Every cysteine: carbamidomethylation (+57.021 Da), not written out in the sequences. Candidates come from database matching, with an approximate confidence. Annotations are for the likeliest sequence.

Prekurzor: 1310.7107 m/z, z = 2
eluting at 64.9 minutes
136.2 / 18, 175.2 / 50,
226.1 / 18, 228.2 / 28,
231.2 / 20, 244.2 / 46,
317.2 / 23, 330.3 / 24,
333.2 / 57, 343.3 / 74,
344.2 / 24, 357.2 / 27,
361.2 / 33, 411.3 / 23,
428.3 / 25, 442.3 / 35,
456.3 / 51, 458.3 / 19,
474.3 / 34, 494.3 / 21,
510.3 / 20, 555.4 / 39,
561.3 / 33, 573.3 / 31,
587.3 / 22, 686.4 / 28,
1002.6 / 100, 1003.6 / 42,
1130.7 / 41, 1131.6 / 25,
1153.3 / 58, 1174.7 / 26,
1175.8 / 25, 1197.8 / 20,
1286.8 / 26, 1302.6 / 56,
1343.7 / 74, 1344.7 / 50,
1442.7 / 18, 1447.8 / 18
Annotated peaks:
175.2: y1 +R
333.2: y3 +AS
1174.7: y11
317.2: b3 +SND
1302.6: parent-NH3^2+
136.2: imm Y
1175.8: y11 isotope
Interpretation: SNDITALRPYLSDKLATLLSDASR
Chance of being right: 60%
Neutral mass: 2619.407 Da

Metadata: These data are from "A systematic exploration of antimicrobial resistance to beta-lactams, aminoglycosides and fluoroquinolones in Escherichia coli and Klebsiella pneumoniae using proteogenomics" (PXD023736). Sample source (organism): Escherichia coli. Recorded for this sample: material: cell pellet; medium: Mueller-Hinton II broth; time: overnight culture. Protease for the digest: trypsin. Instrument used: Orbitrap Fusion Lumos. Fragmentation used: HCD. Fragment masses are of low resolution, good to about 0.5 m/z.